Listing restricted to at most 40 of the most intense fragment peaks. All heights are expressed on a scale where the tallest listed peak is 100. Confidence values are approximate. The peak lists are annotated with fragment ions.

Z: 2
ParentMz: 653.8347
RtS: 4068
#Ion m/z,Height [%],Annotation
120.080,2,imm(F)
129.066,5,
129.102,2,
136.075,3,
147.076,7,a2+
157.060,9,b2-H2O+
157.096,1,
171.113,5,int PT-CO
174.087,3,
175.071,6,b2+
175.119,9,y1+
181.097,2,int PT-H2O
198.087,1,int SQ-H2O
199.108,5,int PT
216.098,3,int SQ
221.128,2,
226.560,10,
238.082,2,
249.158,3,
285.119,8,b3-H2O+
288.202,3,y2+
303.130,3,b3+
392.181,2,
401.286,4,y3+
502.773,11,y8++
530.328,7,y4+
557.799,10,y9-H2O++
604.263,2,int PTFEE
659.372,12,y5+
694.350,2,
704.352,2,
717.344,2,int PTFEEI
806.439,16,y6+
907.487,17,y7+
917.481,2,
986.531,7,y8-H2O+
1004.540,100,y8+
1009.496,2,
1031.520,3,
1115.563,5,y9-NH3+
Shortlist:
#1 SSQPTFEEILR, 99%
Chemical formula: C57H91N15O20
Monoisotopic mass: 1305.6565 Da
Error: -1.2 ppm
Share of listed intensity explained: 85%
Backbone bonds with an ion: 9 of 10
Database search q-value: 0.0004
From protein: Isoaspartyl dipeptidase (Ferpe_1634, H9UDV0)
Measured neutral mass: 1305.655 Da

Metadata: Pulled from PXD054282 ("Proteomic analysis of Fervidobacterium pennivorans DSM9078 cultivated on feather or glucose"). The sample comes from Fervidobacterium pennivorans DSM 9078. Experimental condition: strain: DSM 9078; genome: CP003260. Proteins were digested with trypsin. Instrument used: Orbitrap Exploris 480.